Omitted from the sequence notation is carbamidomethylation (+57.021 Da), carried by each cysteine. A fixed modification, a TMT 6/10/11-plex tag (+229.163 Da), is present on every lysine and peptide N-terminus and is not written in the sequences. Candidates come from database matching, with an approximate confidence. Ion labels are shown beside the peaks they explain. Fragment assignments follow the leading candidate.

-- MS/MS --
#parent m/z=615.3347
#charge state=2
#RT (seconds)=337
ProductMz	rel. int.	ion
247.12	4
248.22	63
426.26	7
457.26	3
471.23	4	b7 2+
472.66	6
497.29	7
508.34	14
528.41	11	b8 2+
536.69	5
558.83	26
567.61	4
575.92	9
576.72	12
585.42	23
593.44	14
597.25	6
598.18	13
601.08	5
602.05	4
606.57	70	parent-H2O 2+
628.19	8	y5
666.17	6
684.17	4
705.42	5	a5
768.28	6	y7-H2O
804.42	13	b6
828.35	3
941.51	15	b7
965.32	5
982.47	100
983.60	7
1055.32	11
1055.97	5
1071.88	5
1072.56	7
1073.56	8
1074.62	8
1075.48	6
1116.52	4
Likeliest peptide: ITASMAHNR (95%)
Chemical formula: C48[13C]4H89N16[15N]O15S
Precursor error: -0.1 ppm
Explained intensity: 25%
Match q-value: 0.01
From protein: Band 3 anion transport protein (Slc4a1, P04919)
Species: Mus musculus

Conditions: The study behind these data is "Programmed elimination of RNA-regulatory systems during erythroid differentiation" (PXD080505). Species listed for the study: Homo sapiens and Mus musculus. Protease used: trypsin. Peptides were fragmented with CID. Expect fragment mass errors of up to 0.5 m/z.